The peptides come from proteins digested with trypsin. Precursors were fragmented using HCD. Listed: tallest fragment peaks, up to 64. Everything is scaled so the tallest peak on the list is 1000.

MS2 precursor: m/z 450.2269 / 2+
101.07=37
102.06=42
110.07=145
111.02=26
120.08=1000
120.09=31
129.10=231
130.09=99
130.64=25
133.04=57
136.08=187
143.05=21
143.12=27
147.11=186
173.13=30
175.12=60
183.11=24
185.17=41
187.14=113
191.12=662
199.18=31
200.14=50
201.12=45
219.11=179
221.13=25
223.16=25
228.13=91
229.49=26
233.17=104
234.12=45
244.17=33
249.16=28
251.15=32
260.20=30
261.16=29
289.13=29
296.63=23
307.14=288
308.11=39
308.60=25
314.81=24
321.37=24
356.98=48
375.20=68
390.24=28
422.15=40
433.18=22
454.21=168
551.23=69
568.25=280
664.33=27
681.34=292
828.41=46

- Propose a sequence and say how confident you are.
  AFINFC(+57.02)K (0.99)

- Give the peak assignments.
  147.11	y1 +K
307.14	y2 +C(+57.02)
454.21	y3 +F
568.25	y4 +N
681.34	y5 +I
828.41	y6 +F
219.11	b2 +AF
129.10	y1-18
130.09	y1-17
289.13	y2-18
551.23	y4-17
191.12	a2
200.14	internal IN-28
228.13	internal IN
233.17	internal FI-28
261.16	internal FI
308.11	internal FC(+57.02)
375.20	internal FIN
422.15	internal NFC(+57.02)
120.08	immonium F
133.04	immonium C(cam)

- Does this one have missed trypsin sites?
  Missed sites: 0.

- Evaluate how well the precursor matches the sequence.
  Compared with the calculated m/z (450.2258), the error amounts to +2.4 ppm.

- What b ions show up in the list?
  b2.

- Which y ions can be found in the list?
  y1, y2, y3, y4, y5 and y6.